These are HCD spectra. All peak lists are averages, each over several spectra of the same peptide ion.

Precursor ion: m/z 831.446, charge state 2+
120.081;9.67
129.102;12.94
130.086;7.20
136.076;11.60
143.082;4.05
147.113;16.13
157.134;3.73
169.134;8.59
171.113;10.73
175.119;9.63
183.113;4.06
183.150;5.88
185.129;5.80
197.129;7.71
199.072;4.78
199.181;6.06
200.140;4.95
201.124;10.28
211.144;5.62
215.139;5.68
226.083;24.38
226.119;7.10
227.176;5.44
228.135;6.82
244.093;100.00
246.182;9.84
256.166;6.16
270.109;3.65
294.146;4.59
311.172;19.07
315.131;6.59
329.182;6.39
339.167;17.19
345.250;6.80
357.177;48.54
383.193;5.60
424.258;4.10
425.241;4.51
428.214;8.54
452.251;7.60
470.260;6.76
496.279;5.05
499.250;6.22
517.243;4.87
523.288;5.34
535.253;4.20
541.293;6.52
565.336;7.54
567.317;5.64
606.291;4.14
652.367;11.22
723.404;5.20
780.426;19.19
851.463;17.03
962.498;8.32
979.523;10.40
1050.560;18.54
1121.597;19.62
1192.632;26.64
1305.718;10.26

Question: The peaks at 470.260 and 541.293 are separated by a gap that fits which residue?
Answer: The residue mass of alanine (A) is 71.037, which matches the gap of 71.033.

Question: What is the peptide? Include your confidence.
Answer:
1. ENIIAAAQAGASGYVVK 0.99

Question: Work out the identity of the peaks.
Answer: y1 = 147.11 | y2 = 246.18 | y3 = 345.25 | y5 = 565.34 | y6 = 652.37 | y7 = 723.40 | y8 = 780.43 | y9 = 851.46 | y10 = 979.52 | y11 = 1050.56 | y12 = 1121.60 | y13 = 1192.63 | y14 = 1305.72 | b2 = 244.09 | b3 = 357.18 | b4 = 470.26 | b5 = 541.29 | y1-H2O = 129.10 | y1-NH3 = 130.09 | y10-NH3 = 962.50 | b2-H2O = 226.08 | b3-H2O = 339.17 | b4-H2O = 452.25 | b5-H2O = 523.29 | a3 = 329.18 | internal AA = 143.08 | internal IA-CO = 157.13 | internal IA = 185.13 | internal II-CO = 199.18 | internal NI-CO = 200.14 | internal II = 227.18 | internal NI = 228.14 | internal IAA = 256.17 | imm(Y) = 136.08

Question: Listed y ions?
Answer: y1, y2, y3, y5, y6, y7, y8, y9, y10, y11, y12, y13 and y14.

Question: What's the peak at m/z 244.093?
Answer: The m/z 244.093 peak is b2, meaning the first 2 residues (EN), charge 1+.

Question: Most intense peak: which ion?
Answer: At m/z 244.093 the ion is b2, which denotes the first 2 residues (EN), charge 1+.